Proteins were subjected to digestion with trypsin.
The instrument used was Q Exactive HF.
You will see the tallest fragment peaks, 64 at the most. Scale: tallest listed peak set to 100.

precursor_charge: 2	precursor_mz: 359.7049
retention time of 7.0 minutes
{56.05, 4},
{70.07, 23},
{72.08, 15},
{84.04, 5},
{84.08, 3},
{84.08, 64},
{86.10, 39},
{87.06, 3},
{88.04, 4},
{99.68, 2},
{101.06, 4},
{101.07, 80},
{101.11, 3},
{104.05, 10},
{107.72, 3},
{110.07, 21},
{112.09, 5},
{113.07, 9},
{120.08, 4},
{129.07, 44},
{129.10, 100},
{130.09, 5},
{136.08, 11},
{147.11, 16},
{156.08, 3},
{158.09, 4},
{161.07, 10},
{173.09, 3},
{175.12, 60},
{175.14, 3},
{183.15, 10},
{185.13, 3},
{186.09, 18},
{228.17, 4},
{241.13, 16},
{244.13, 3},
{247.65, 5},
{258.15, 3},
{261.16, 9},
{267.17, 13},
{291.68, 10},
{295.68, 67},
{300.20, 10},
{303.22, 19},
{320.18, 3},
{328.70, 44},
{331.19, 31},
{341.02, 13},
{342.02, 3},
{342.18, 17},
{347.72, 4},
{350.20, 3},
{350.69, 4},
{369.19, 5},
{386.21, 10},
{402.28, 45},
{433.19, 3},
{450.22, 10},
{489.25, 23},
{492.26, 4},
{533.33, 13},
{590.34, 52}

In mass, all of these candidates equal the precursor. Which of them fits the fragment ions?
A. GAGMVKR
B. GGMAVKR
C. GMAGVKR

GAGMVKR, choice A. Matched ions (b and y): 10 for A, 4 for B and 4 for C.

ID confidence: secure, 99%
Ion assignments: 72.08 = immonium V, 84.08 = immonium K-NH3, 101.07 = a2, 101.11 = immonium K, 104.05 = immonium M, 112.09 = immonium R-NH3, 129.07 = b2, 158.09 = a3, 175.12 = y1, 186.09 = b3, 228.17 = internal VK, 267.17 = y4^2+, 295.68 = y5^2+, 303.22 = y2, 331.19 = y6^2+, 402.28 = y3, 533.33 = y4, 590.34 = y5